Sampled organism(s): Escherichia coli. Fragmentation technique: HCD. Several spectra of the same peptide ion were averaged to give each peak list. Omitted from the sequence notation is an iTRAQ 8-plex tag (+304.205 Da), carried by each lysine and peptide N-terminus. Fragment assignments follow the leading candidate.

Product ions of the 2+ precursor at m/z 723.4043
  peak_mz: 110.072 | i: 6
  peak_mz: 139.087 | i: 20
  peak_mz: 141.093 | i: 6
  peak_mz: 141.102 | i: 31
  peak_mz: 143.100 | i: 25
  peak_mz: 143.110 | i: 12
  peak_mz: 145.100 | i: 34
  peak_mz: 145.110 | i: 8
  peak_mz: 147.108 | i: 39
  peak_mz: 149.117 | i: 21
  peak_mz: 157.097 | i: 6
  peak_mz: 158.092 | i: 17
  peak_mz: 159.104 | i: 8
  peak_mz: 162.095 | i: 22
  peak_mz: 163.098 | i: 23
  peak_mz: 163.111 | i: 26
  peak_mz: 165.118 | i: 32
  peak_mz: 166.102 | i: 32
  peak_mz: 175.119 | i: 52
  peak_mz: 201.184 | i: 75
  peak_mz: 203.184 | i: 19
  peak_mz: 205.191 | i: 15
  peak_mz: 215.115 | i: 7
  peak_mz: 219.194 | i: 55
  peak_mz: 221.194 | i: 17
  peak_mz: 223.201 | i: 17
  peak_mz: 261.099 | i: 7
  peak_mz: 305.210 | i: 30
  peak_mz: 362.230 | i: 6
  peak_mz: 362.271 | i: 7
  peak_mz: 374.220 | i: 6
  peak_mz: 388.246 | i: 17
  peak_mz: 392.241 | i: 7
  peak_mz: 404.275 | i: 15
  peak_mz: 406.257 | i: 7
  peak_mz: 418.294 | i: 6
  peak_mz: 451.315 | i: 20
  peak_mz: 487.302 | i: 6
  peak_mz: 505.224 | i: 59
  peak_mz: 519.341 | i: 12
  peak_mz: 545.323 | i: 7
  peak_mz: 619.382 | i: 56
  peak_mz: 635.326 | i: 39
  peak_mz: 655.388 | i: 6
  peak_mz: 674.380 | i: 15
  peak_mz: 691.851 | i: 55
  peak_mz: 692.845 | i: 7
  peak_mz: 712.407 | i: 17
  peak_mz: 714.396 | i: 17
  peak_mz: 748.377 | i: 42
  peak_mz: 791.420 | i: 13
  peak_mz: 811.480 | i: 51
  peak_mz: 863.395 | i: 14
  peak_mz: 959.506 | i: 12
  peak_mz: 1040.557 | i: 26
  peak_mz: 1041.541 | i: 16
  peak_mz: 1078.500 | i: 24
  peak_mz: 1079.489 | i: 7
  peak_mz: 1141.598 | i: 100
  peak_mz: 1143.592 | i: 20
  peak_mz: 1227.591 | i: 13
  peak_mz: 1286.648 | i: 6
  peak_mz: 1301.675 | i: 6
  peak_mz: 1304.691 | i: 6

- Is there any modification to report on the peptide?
  Nope.

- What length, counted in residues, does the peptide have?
  Peptide length = 13 residues.

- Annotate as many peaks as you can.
  y1 +R	175.119
y4 +GAA	374.220
y5 +L	487.302
y7 +PA	655.388
y8 +G	712.407
y9 +V	811.480
y12 +GGD	1040.557
b1 +T	406.257
b4 +GGD	635.326
b6 +VG	791.420
b8 +PA	959.506
y1-NH3	158.092
precursor-H2O++	714.396
cleaved tag	305.210

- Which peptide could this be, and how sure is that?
  * TGGDVGPALGAAR: 99%

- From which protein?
  Xylulose kinase (xylB, P09099), residues 418 to 430.

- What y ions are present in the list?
  y1, y4, y5, y7, y8, y9 and y12.